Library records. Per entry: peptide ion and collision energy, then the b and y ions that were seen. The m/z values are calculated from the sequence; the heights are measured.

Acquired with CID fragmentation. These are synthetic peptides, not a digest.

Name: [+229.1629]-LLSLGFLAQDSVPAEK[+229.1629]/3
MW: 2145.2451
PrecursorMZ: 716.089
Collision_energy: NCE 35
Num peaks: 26
337.2077 150 y4 2+
343.2543 30 b1
376.2757 80 y1
386.7419 10 y5 2+
456.3383 50 b2
487.7714 100 y7 2+
505.3183 50 y2
543.3704 40 b3
551.8007 30 y8 2+
576.3555 40 y3
587.3193 80 y9 2+
643.8613 40 y10 2+
656.4544 70 b4
673.4082 999 y4
772.4766 40 y5
802.4483 20 y13 2+
845.9643 10 y14 2+
859.5087 30 y6
860.5443 130 b6
902.5063 10 y15 2+
973.6284 120 b7
974.5356 90 y7
1044.6655 80 b8
1172.7241 10 b9
1173.6312 10 y9
1473.8514 40 b12

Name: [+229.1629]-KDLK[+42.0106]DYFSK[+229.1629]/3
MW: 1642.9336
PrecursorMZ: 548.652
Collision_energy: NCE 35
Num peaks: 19
305.6917 30 y3 2+
376.2757 529 y1
378.7445 260 b4 2+
387.2234 80 y4 2+
436.2580 250 b5 2+
444.7369 40 y5 2+
463.3078 969 y2
473.2921 30 b2
517.7896 919 b6 2+
529.7896 30 y6 2+
586.3762 80 b3
591.3239 999 b7 2+
610.3762 569 y3
634.8398 739 b8 2+
756.4817 90 b4
773.4395 90 y4
871.5087 110 b5
888.4664 130 y5
1034.5720 10 b6

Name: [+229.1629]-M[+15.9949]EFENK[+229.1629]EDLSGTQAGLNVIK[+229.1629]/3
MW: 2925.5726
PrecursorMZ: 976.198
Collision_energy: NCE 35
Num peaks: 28
376.2757 307 y1
489.3598 230 y2
588.4282 77 y3
691.8550 154 b7 2+
702.4711 307 y4
749.3684 999 b8 2+
805.9105 154 b9 2+
815.5552 154 y5
849.4265 154 b10 2+
872.5767 384 y6
896.4022 77 b5
928.4611 154 b12 2+
943.6138 461 y7
992.4904 154 b13 2+
1016.0961 154 y15 2+
1028.0089 307 b14 2+
1056.5197 230 b15 2+
1071.6724 77 y8
1073.1177 230 y16 2+
1113.0616 154 b16 2+
1137.6389 154 y17 2+
1170.0831 230 b17 2+
1211.1731 230 y18 2+
1219.6173 307 b18 2+
1229.7415 154 y10
1276.1593 461 b19 2+
1316.7736 154 y11
1429.8575 384 y12

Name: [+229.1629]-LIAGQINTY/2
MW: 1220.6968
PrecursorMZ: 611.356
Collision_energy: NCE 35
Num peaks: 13
283.1288 384 y2
343.2543 154 b1
397.1718 384 y3
456.3383 538 b2
510.2558 231 y4
527.3754 154 b3
584.3969 154 b4
695.3359 154 y6
712.4555 538 b5
766.3730 307 y7
825.5396 999 b6
939.5825 692 b7
1040.6301 154 b8

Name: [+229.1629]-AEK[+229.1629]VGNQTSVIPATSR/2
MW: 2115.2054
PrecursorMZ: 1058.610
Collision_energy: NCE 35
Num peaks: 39
301.2073 10 b1
363.1987 20 y3
415.7402 20 y8 2+
430.2499 50 b2
530.2933 20 y10 2+
531.2885 789 y5
587.3148 20 y11 2+
615.8255 10 y12 2+
644.3726 230 y6
665.3597 10 y13 2+
687.3931 130 b9 2+
736.9273 240 b10 2+
743.4410 100 y7
787.5078 370 b3
793.4693 180 b11 2+
830.4730 150 y8
841.9957 90 b12 2+
843.9886 490 y14 2+
877.5143 90 b13 2+
886.5762 300 b4
908.5099 140 y15 2+
928.0381 40 b14 2+
931.5208 150 y9
943.5977 130 b5
971.5541 230 b15 2+
1173.6222 90 y11
1185.6992 100 b7
1230.6437 460 y12
1286.7468 120 b8
1329.7122 250 y13
1373.7789 120 b9
1472.8473 440 b10
1585.9314 999 b11
1682.9841 10 b12
1686.9700 90 y14
1754.0212 50 b13
1816.0126 60 y15
1855.0690 20 b14
1942.1010 90 b15

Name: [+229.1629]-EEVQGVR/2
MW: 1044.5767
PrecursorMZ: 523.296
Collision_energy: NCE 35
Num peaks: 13
175.1190 410 y1
230.1373 230 y4 2+
274.1874 70 y2
331.2088 240 y3
359.2128 290 b1
459.2674 200 y4
488.2554 869 b2
558.3358 679 y5
587.3238 529 b3
687.3784 490 y6
715.3824 609 b4
772.4039 999 b5
871.4723 809 b6

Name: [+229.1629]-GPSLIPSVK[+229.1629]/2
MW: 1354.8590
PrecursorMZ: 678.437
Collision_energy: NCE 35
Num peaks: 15
287.1917 60 b1
376.2757 160 y1
443.3022 10 y6 2+
471.2765 60 b3
475.3441 50 y2
562.3762 30 y3
584.3605 430 b4
659.4290 999 y4
697.4446 539 b5
772.5130 170 y5
881.5294 40 b7
885.5970 30 y6
972.6291 10 y7
980.5978 70 b8
1069.6819 90 y8

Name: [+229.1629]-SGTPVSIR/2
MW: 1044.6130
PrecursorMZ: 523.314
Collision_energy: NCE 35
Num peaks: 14
175.1190 439 y1
288.2030 99 y2
317.2022 165 b1
374.2237 121 b2
375.2350 88 y3
474.3035 77 y4
475.2714 812 b3
571.3562 417 y5
572.3242 176 b4
671.3926 944 b5
672.4039 351 y6
729.4254 384 y7
758.4246 999 b6
871.5087 461 b7